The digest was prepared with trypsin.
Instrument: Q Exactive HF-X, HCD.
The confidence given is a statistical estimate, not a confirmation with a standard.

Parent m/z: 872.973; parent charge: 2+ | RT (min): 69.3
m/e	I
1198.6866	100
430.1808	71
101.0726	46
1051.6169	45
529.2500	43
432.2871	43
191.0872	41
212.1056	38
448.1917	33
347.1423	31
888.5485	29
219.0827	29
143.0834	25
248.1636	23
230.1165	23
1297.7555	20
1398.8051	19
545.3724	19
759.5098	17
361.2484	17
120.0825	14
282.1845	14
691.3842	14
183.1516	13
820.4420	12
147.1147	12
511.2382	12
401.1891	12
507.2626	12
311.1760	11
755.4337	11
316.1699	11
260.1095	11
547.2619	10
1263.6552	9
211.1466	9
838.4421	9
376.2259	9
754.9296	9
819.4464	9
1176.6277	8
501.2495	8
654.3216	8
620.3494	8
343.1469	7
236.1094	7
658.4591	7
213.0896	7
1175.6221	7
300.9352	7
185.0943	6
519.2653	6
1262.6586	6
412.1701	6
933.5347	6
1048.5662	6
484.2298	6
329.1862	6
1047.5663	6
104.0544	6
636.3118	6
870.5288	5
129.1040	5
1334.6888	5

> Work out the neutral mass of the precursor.
Taking the proton mass 1.00728 off the m/z and then multiplying by 2 gives 1743.931 Da.

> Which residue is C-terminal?
K, lysine.

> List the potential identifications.
SMQTVFYETLIALTK (0.99)

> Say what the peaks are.
101.0726 imm. Q; 104.0544 imm. M; 120.0825 imm. F; 129.1040 y1-18; 147.1147 y1; 191.0872 a2; 212.1056 internal QT-18; 219.0827 b2; 230.1165 internal QT; 248.1636 y2; 260.1095 internal MQ; 311.1760 internal QTV-18; 329.1862 internal QTV; 347.1423 b3; 361.2484 y3; 430.1808 b4-18; 432.2871 y4; 448.1917 b4; 519.2653 a5; 529.2500 b5-18; 545.3724 y5; 547.2619 b5; 658.4591 y6; 754.9296 y13-18(2+); 755.4337 y13-18(2+) iso1; 759.5098 y7; 888.5485 y8; 1051.6169 y9; 1198.6866 y10; 1297.7555 y11; 1398.8051 y12

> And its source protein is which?
Isoleucine--tRNA ligase (ileS, A0AB35FYW9, Leuconostoc gelidum), residues 742 to 756; the same sequence is also encoded elsewhere (other genes: 1).

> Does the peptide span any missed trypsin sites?
It has none.